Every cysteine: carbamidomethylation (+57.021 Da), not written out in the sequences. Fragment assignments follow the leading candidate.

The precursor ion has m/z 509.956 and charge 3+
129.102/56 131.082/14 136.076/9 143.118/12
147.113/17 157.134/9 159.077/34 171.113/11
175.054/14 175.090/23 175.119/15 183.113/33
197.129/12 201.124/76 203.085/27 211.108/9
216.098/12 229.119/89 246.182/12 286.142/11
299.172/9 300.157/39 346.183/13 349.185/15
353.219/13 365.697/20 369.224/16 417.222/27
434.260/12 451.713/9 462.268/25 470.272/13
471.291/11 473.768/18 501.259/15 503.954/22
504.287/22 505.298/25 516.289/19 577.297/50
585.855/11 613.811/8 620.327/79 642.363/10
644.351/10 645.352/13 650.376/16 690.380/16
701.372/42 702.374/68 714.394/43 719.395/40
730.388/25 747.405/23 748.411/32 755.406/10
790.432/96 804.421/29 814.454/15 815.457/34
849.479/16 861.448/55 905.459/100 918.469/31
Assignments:
  175.12 y1
  201.12 a2
  211.11 b2-H2O
  229.12 b2
  349.19 y6-NH3 2+
  369.22 y3
  470.27 y4
  503.95 prec-H2O 3+
  504.29 prec-H2O 3+ iso1
  585.86 y10 2+
  650.38 y11 2+
  714.39 y6
Sequence: EVESLKKPFTPPR
Assignment confidence: 0.99
Next best: none found
Calculated monoisotopic mass: 1526.8457 Da | Bond coverage: 6 of 12 | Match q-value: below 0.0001 | Order not shown by the fragments: E1-V2, S4-K7, P8-F9
Probably mixed in: AMIGQVAGGGR (2+, m/z 508.77): b2 203.09, y4 346.18, y5 417.22, y6 516.29, y7 644.35, y8 701.37, y9 814.45

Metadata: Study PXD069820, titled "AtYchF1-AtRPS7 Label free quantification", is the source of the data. The sample was taken from Arabidopsis thaliana. Sample details: material: whole seedlings; time: 11 days old. The enzyme used for digestion was trypsin. Mass spectrometer Orbitrap Fusion Lumos, fragmentation HCD.